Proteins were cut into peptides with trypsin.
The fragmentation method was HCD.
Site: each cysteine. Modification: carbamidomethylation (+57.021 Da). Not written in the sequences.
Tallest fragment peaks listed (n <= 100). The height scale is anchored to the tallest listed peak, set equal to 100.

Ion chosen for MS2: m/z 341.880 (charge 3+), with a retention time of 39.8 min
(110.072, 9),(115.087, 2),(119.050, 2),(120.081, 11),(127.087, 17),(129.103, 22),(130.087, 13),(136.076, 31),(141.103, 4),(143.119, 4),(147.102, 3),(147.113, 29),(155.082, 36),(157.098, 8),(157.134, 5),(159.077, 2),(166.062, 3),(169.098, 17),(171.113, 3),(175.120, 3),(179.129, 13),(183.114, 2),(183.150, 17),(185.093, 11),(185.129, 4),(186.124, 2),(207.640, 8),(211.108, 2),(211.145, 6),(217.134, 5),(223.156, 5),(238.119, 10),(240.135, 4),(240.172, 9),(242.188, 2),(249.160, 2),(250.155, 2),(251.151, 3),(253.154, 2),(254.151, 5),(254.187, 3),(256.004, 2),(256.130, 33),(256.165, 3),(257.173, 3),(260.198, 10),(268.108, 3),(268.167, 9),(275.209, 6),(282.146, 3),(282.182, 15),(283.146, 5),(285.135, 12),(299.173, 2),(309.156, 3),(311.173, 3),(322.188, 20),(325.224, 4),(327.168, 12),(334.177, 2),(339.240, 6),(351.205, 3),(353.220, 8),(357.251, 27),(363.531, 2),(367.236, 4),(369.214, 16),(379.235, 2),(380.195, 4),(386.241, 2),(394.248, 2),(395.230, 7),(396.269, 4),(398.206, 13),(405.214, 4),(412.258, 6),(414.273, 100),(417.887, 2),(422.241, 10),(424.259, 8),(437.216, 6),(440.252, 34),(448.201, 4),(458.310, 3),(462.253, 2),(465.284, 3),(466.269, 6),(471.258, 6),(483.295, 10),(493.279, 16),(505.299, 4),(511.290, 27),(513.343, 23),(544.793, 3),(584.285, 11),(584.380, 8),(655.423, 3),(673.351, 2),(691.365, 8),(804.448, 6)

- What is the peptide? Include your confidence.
  SPAIAAVGPIK
P(correct): 99%

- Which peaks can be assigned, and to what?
  * 414.273 = y4
* 155.082 = int(GP)
* 440.252 = b5
* 256.130 = b3
* 147.113 = y1
* 511.290 = b6
* 357.251 = y3
* 513.343 = y5
* 129.103 = y1-H2O
* 169.098 = int(PA)
* 127.087 = int(GP-CO)
* 183.150 = int(PI-CO)
* 369.214 = b4
* 493.279 = b6-H2O
* 282.182 = int(PAI)
* 130.087 = y1-NH3
* 179.129 = y3++
* 185.093 = b2
* 422.241 = b5-H2O
* 260.198 = y2
* 238.119 = b3-H2O
* 483.295 = a6
* 268.167 = int(GPI)
* 157.098 = a2
* 207.640 = y4++
* 353.220 = int(PAIA)
* 424.259 = int(PAIAA)
* 584.380 = y6
* 339.240 = y3-H2O
* 412.258 = a5
* 211.145 = int(PI)
* 157.134 = int(AI-CO)
* 254.151 = int(VGP)
* 367.236 = int(VGPI)
* 143.119 = int(AV-CO)
* 141.103 = int(PA-CO)
* 185.129 = int(AI)
* 171.113 = int(AV)
* 257.173 = y5++
* 351.205 = b4-H2O
* 256.165 = int(AIA)
* 299.173 = int(AAVG)
* 242.188 = y2-H2O

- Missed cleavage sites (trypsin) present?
  No missed sites.